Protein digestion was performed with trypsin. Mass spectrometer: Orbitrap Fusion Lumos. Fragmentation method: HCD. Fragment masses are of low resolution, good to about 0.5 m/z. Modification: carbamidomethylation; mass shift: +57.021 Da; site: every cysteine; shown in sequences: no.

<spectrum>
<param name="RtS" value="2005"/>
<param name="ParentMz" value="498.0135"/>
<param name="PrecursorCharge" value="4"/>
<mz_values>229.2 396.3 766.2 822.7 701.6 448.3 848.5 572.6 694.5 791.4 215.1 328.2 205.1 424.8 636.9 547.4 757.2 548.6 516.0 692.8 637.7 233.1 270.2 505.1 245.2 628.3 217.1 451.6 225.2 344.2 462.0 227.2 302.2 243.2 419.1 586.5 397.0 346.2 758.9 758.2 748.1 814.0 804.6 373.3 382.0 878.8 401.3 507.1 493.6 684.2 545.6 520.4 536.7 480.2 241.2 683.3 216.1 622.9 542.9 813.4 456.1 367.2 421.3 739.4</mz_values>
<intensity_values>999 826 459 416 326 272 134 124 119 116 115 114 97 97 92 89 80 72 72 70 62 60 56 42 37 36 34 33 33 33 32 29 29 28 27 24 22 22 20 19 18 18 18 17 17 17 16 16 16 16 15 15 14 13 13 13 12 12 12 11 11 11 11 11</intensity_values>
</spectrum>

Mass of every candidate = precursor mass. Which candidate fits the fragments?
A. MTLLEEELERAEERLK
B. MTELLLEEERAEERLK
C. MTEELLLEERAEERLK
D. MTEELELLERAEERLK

Option: A; peptide: MTLLEEELERAEERLK. How many b and y ions does each candidate match? 19 for A, 15 for B, 14 for C and 15 for D.

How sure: confident
Assignments: 205.1 (a2), 215.1 (b2-H2O), 233.1 (b2), 243.2 (y2-NH3), 328.2 (b3-H2O), 346.2 (b3), 516.0 (y8^2+), 572.6 (y9^2+), 586.5 (y14^3+), 636.9 (y10^2+), 701.6 (y11^2+), 757.2 (y12-H2O^2+), 766.2 (y12^2+), 822.7 (y13^2+)